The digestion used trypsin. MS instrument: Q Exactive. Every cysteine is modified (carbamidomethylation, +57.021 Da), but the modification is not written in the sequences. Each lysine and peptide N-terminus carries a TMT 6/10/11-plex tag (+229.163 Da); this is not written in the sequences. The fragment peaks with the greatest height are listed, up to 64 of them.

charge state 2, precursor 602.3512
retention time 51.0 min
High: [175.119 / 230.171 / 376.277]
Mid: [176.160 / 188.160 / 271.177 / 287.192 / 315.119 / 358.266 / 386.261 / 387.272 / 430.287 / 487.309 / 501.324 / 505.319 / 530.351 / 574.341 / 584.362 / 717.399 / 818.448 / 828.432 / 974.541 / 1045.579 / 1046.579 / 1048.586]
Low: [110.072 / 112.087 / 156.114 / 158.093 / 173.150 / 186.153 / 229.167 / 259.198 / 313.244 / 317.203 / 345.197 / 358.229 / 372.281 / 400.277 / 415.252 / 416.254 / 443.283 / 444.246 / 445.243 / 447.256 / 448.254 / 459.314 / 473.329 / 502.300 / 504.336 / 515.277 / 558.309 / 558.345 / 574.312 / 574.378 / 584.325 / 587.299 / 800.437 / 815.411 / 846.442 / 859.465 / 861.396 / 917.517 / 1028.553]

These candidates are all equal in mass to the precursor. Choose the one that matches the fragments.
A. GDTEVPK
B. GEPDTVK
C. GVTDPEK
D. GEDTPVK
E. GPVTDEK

C: GVTDPEK.

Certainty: 95%
Assigned peaks: intact tag 230.171, a1 259.198, b1 287.192, a2 358.266, y1 376.277, b2 386.261, a3 459.314, b3 487.309, y2 505.319, b4-18 584.325, y3-18 584.362, y4 717.399, y5-18 800.437, y5 818.448, b6 828.432, y6 917.517